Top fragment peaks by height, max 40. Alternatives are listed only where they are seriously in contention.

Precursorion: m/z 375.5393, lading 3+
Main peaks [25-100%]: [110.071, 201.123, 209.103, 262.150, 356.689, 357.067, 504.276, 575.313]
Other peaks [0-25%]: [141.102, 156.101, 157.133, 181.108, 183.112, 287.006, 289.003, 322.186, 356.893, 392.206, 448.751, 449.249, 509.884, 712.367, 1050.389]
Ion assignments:
imm. H: 110.071
internal-AH-CO: 181.108
a2+: 201.123
internal-AH: 209.103
y2+: 262.150
internal-LAH: 322.186
y6++: 356.689
y7++: 392.206
y8++: 448.751
y8++ isotope: 449.249
y4+: 504.276
y5+: 575.313
y6+: 712.367
ID: DLLAHALESR
Est. probability: 99%
Molecular formula: C48H81N15O16
Calculated monoisotopic mass: 1123.5986 Da
Mass error: -2.2 ppm
Explained intensity: 77%
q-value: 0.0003
Protein's organism: Mycolicibacterium smegmatis
Precursor neutral mass: 1123.596 Da
Order not fixed by the main ion series: D1-L2, L7-E8, S9-R10

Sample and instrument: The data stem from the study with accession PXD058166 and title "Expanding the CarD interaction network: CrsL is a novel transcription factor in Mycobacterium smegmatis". Material from Mycolicibacterium smegmatis was analysed. Sample details: material: cells; genotype: ApeB-FLAG; treatment: anhydrotetracycline induction; dose: 10 ng/mL anhydrotetracycline; time: exponential phase (6 h); medium: Middlebrook 7H9 with 0.2% glycerol and 0.05% Tween 80; extract: anti-FLAG immunoprecipitation eluate. The proteins underwent trypsin digestion. Mass spectrometer Orbitrap Fusion Lumos, fragmentation HCD.